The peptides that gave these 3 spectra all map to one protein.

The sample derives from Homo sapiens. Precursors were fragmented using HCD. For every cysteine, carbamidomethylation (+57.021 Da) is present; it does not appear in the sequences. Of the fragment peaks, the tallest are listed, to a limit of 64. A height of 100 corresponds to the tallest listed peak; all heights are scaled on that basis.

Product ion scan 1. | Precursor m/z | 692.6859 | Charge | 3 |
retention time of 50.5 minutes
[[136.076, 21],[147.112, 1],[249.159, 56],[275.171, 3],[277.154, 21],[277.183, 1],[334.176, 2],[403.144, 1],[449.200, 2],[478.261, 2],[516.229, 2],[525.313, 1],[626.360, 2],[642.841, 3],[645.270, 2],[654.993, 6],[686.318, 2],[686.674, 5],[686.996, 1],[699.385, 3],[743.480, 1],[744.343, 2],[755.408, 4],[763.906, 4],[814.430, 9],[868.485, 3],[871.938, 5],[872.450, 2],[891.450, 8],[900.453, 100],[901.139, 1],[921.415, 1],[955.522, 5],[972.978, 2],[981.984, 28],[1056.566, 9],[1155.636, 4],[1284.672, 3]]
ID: LYGDTELEVTSLETHLQK - 99%
Annotated peaks:
- 900.453: y16 2+
- 249.159: a2
- 981.984: y17 2+
- 277.154: b2
- 136.076: immonium Y
- 1056.566: y9
- 814.430: y14 2+
- 891.450: y16-H2O 2+
- 654.993: y17 3+
- 871.938: y15 2+
- 955.522: y8
- 1155.636: y10
- 755.408: y6
- 763.906: y13 2+
- 868.485: y7
- 275.171: y2
- 1284.672: y11
- 699.385: y12 2+
- 642.841: y11 2+
- 972.978: y17-H2O 2+
- 626.360: y5
- 449.200: b4
- 478.261: y8 2+
- 334.176: b3
- 921.415: b8
- 147.112: y1
- 525.313: y4
- 403.144: GDTE internal

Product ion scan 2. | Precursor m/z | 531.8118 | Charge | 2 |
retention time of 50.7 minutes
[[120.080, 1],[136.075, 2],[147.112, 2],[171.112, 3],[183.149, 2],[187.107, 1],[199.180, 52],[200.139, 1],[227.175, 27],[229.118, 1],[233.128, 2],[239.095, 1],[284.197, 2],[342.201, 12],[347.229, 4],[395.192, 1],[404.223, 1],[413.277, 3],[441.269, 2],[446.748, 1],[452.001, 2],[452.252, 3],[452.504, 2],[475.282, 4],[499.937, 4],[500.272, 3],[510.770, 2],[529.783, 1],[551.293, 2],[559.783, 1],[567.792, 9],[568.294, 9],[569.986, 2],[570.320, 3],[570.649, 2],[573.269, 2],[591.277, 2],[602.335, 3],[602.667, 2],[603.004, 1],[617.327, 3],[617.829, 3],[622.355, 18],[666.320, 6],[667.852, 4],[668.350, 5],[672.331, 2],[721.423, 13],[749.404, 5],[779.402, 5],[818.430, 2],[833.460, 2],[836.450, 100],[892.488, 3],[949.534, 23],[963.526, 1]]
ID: ILDVFQTVK - 99%
Annotated peaks:
- 836.450: y7
- 199.180: a2
- 227.175: b2
- 949.534: y8
- 622.355: y5
- 721.423: y6
- 342.201: b3
- 475.282: y4
- 347.229: y3
- 413.277: a4
- 147.112: y1
- 441.269: b4
- 229.118: LD internal
- 120.080: immonium F

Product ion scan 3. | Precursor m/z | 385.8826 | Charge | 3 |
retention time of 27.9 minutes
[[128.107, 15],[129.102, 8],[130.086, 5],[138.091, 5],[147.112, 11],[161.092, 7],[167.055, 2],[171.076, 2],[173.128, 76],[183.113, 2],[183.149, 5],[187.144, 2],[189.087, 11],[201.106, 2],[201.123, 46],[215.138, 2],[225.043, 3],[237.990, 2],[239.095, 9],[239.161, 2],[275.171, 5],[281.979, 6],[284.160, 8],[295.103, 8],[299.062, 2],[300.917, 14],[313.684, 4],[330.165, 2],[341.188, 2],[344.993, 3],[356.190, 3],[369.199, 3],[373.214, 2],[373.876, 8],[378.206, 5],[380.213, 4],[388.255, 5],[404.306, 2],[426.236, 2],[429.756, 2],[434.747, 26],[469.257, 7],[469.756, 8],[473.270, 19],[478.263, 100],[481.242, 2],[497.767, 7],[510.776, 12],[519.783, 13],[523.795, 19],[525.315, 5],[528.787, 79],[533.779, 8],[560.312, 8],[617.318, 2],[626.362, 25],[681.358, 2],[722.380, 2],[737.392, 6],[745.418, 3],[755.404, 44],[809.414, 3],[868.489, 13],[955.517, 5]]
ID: VTSLETHLQK - 99%
Annotated peaks:
- 478.263: y8 2+
- 528.787: y9 2+
- 173.128: a2
- 201.123: b2
- 755.404: y6
- 434.747: y7 2+
- 626.362: y5
- 868.489: y7
- 519.783: y9-H2O 2+
- 147.112: y1
- 189.087: TS internal
- 129.102: y1-H2O
- 469.756: y8-H2O 2+ 13C
- 469.257: y8-H2O 2+
- 161.092: TS-CO internal
- 737.392: y6-H2O
- 525.315: y4
- 378.206: y6 2+
- 275.171: y2
- 388.255: y3
- 955.517: y8
- 130.086: y1-NH3
- 138.091: y2 2+
- 313.684: y5 2+
- 369.199: y6-H2O 2+
- 330.165: SLE internal
- 183.113: b2-H2O
- 426.236: y7-NH3 2+
- 481.242: LETH internal
- 171.076: TS-H2O internal

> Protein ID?
Receptor-type tyrosine-protein phosphatase alpha (PTPRA, P18433).

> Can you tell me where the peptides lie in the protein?
LYGDTELEVTSLETHLQK (503-520), VTSLETHLQK (511-520), ILDVFQTVK (757-765).

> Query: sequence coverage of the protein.
That is 27 of 802 residues, so 3%.